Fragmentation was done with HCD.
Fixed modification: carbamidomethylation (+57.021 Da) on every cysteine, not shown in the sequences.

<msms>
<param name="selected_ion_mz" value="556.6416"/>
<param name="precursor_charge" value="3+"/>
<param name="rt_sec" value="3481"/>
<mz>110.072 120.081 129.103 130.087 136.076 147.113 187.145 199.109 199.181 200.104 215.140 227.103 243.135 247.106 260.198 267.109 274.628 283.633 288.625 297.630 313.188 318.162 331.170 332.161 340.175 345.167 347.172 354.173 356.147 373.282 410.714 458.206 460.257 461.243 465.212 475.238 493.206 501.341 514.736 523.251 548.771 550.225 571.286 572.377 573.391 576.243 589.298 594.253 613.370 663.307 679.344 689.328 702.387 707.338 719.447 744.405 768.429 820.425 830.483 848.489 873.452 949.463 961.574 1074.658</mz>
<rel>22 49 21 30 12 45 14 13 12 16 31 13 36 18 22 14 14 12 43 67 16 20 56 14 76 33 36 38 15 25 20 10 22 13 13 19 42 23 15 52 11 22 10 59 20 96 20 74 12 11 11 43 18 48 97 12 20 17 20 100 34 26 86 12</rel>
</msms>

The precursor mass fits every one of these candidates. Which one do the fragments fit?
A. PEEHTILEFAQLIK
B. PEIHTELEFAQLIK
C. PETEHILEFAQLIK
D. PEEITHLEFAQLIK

Which one? A, PEEHTILEFAQLIK.

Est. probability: 0.99
Assignments: y1 (147.113), y2 (260.198), y3 (373.282), y3(2+) (187.145), y4 (501.341), y5 (572.377), y6 (719.447), y7 (848.489), y8 (961.574), y9 (1074.658), b2 (227.103), b3 (356.147), b4 (493.206), b4(2+) (247.106), b5 (594.253), b5(2+) (297.630), b6 (707.338), b6(2+) (354.173), b7 (820.425), b7(2+) (410.714), b8 (949.463), b8(2+) (475.238), b9(2+) (548.771), y1-18 (129.103), y1-17 (130.087), y7-18 (830.483), b5-18 (576.243), b5-18(2+) (288.625), b6-18 (689.328), b6-18(2+) (345.167), a2 (199.109), a4 (465.212), a6 (679.344), internal AQ (200.104), internal TI (215.140), internal LE (243.135), internal EH (267.109), internal AQL (313.188), internal FAQ (347.172), internal FAQL (460.257), internal LEFA (461.243), imm(H) (110.072), imm(F) (120.081)